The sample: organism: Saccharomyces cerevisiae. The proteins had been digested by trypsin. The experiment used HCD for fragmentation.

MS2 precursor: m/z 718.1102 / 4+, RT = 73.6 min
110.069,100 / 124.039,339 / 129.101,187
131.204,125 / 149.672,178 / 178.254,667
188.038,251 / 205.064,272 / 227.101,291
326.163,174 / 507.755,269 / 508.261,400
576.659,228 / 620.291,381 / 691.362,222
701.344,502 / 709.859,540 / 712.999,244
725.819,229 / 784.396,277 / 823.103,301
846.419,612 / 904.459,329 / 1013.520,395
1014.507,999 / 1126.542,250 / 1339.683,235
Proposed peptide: GM[+15.9949]AELNVQESKVEVPEVPAPTKN[+0.9840]EEK
Conf.: possible, 55%
Also possible: other, possible, 45%
Fragment assignments: 129.10 y1-H2O, 205.06 b2, 507.76 y9²⁺, 784.40 y14²⁺, 846.42 y7, 1014.51 y9, 1339.68 y12